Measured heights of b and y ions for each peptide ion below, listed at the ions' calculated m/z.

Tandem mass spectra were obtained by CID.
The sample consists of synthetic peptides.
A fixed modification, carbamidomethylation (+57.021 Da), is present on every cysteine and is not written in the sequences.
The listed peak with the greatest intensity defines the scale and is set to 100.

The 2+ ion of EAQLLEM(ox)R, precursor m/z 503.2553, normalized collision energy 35
175.1190:3% <y1>
201.0870:2% <b2>
322.1544:18% <y2>
329.1456:7% <b3>
403.2155:23% <y6++>
438.7340:1% <y7++>
442.2296:7% <b4>
451.1969:100% <y3>
555.3137:13% <b5>
564.2810:65% <y4>
677.3651:32% <y5>
684.3563:3% <b6>
805.4236:5% <y6>
831.3917:2% <b7>

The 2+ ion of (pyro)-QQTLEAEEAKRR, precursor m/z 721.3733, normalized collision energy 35
240.0979:11% <b2>
331.2201:4% <y2>
341.1456:65% <b3>
394.7223:3% <y6++>
430.2408:100% <y7++>
454.2296:31% <b4>
459.3150:5% <y3>
494.7621:11% <y8++>
530.3521:35% <y4>
551.3042:18% <y9++>
556.2669:1% <b10++>
583.2722:21% <b5>
601.8280:19% <y10++>
634.3175:5% <b11++>
654.3093:11% <b6>
659.3947:28% <y5>
665.8573:1% <y11++>
783.3519:6% <b7>
788.4373:5% <y6>
859.4744:11% <y7>
912.3945:3% <b8>
983.4316:1% <b9>
988.5170:4% <y8>
1267.6277:50% <b11>

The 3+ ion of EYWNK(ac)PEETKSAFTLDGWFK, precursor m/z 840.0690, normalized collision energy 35
294.1812:1% <y2>
480.2605:1% <y3>
507.2582:2% <y8++>
537.2820:5% <y4>
586.2928:2% <y10++>
593.2354:2% <b4>
650.3402:3% <y11++>
652.3090:7% <y5>
700.8641:4% <y12++>
717.8304:1% <b11++>
753.3490:2% <b12++>
763.3409:7% <b5>
765.3930:11% <y6>
826.8832:2% <b13++>
829.9067:2% <y14++>
860.3937:3% <b6>
866.4407:8% <y7>
878.4330:100% <y15++>
933.9491:1% <b15++>
963.4858:18% <y16++>
991.4625:3% <b16++>
1013.5091:16% <y8>
1020.5073:21% <y17++>
1084.5463:3% <y9>
1113.5470:19% <y18++>
1118.4789:1% <b8>
1171.5782:4% <y10>
1186.5471:1% <b19++>
1219.5266:2% <b9>

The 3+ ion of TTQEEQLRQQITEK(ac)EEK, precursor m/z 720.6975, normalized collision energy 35
276.1554:3% <y2>
331.1612:1% <b3>
403.2005:1% <y6++>
405.1980:3% <y3>
460.2038:6% <b4>
493.7487:7% <b8++>
523.7719:2% <y8++>
557.7780:6% <b9++>
575.3035:6% <y4>
587.8011:5% <y9++>
589.2464:6% <b5>
621.8073:27% <b10++>
665.8517:48% <y10++>
678.3493:44% <b11++>
704.3461:12% <y5>
728.8732:2% <b12++>
786.4230:21% <y12++>
793.3945:1% <b13++>
805.3938:55% <y6>
830.3890:10% <b7>
850.9443:32% <y13++>
878.4472:4% <b14++>
915.4656:60% <y14++>
918.4778:22% <y7>
942.9685:5% <b15++>
979.4949:100% <y15++>
986.4902:8% <b8>
1007.4898:10% <b16++>
1030.0188:4% <y16++>
1046.5364:5% <y8>
1114.5487:2% <b9>
1174.5950:7% <y9>
1242.6073:2% <b10>

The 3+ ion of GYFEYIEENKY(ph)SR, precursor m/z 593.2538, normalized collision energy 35
221.0921:5% <b2>
368.1605:3% <b3>
438.6842:3% <y6++>
497.2031:3% <b4>
503.2055:5% <y7++>
505.1806:2% <y3>
559.7476:5% <y8++>
641.2792:10% <y9++>
660.2664:2% <b5>
705.8005:27% <y10++>
773.3505:3% <b6>
779.3347:100% <y11++>

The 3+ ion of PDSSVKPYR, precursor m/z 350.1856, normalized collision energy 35
175.1190:5% <y1>
213.0870:7% <b2>
218.1212:30% <y3++>
282.1686:7% <y4++>
300.1190:14% <b3>
307.6609:4% <b6++>
331.7029:9% <y5++>
338.1823:15% <y2>
356.1872:2% <b7++>
375.2189:13% <y6++>
387.1510:8% <b4>
418.7349:46% <y7++>
435.2350:100% <y3>
437.7189:2% <b8++>
476.2484:95% <y8++>
486.2195:8% <b5>
563.3300:5% <y4>
614.3144:2% <b6>

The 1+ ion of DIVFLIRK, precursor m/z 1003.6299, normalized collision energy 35
328.1867:4% <b3>
416.2980:1% <y3>
475.2551:9% <b4>
529.3820:1% <y4>
588.3392:15% <b5>
676.4504:3% <y5>
701.4232:5% <b6>
775.5189:4% <y6>
857.5244:43% <b7>
888.6029:100% <y7>

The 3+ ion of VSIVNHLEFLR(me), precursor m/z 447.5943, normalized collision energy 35
187.1077:12% <b2>
189.1346:2% <y1>
300.1918:5% <b3>
325.6847:1% <b6++>
346.2105:1% <y5++>
382.2267:2% <b7++>
399.2602:3% <b4>
414.7400:4% <y6++>
471.7614:11% <y7++>
521.2957:34% <y8++>
577.8376:100% <y9++>
578.3297:49% <y4>
621.3537:50% <y10++>
650.3621:1% <b6>
691.4138:2% <y5>

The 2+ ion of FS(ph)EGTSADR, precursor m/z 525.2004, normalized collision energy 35
175.1190:42% <y1>
224.6112:2% <y4++>
275.1350:4% <y5++>
290.1459:33% <y2>
303.6457:4% <y6++>
315.0740:66% <b2>
361.1830:30% <y3>
368.1670:31% <y7++>
444.1166:37% <b3>
448.2150:100% <y4>
451.6662:43% <y8++>
501.1381:66% <b4>
549.2627:36% <y5>
602.1858:22% <b5>
606.2842:100% <y6>
689.2178:1% <b6>
735.3268:82% <y7>
760.2549:3% <b7>
875.2819:46% <b8>
902.3251:30% <y8>

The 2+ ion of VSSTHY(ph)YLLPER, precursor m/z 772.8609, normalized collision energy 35
304.1616:3% <y2>
375.1874:1% <b4>
378.1416:1% <b6++>
395.7265:3% <y6++>
401.2143:100% <y3>
459.6733:4% <b7++>
512.2463:20% <b5>
514.2984:36% <y4>
517.2413:3% <y7++>
585.7708:68% <y8++>
621.2838:4% <b10++>
627.3824:27% <y5>
636.2946:34% <y9++>
679.8107:42% <y10++>
685.8051:11% <b11++>
723.3267:66% <y11++>
755.2760:90% <b6>
790.4457:6% <y6>
918.3394:15% <b7>
1031.4233:30% <b8>
1033.4755:84% <y7>
1144.5074:88% <b9>
1170.5343:16% <y8>
1241.5602:3% <b10>
1271.5820:4% <y9>
1358.6140:2% <y10>
1370.6028:14% <b11>

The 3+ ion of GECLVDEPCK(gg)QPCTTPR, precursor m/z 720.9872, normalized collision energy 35
272.1717:2% <y2>
347.1020:12% <b3>
366.1789:20% <y6++>
373.2194:6% <y3>
430.2082:3% <y7++>
460.1860:9% <b4>
474.2671:4% <y4>
551.2771:5% <y8++>
559.2545:22% <b5>
631.2924:2% <y9++>
634.2977:5% <y5>
651.7763:10% <b10++>
674.2814:8% <b6>
679.8188:50% <y10++>
731.3505:64% <y6>
744.3401:16% <y11++>
764.3320:2% <b12++>
801.8536:100% <y12++>
803.3240:17% <b7>
844.3473:1% <b13++>
851.3878:71% <y13++>
859.4091:7% <y7>
907.9298:20% <y14++>
945.3950:2% <b15++>
987.9451:27% <y15++>
1060.4073:2% <b9>
1302.5453:2% <b10>
1430.6039:6% <b11>